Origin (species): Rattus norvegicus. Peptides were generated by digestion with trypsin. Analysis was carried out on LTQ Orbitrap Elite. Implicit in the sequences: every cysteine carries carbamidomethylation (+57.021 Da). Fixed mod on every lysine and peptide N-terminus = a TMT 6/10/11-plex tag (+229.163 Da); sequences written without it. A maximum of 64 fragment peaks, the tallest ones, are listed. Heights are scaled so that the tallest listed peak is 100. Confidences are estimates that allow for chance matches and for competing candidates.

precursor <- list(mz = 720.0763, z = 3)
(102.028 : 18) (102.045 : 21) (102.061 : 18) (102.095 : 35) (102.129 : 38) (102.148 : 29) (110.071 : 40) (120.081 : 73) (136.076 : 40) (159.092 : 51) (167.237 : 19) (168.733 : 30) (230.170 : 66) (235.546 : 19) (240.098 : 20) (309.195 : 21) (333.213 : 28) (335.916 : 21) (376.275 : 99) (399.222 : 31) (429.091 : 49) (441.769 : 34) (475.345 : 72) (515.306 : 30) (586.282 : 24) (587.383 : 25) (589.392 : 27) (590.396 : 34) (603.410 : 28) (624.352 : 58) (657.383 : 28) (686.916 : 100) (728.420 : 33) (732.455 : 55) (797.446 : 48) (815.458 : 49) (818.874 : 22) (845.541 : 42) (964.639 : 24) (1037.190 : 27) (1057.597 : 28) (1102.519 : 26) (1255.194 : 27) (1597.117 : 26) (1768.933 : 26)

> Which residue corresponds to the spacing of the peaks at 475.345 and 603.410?
With a residue mass of 128.059, glutamine (Q) matches the gap of 128.065.

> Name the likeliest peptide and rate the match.
VADAAASLEQQLEQVK, probability 0.99

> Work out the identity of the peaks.
376.275 y1, 475.345 y2, 603.410 y3, 732.455 y4, 845.541 y5, 515.306 b3, 657.383 b5, 728.420 b6, 815.458 b7, 1057.597 b9, 797.446 b7-H2O, 230.170 intact tag

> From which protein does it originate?
Golgin A3 (Golga3, D3ZLD5), residues 683 to 698.

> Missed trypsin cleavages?
None.

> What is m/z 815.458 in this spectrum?
m/z 815.458 is b7: the first 7 residues (VADAAAS), charge 1+.

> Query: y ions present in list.
y1, y2, y3, y4 and y5.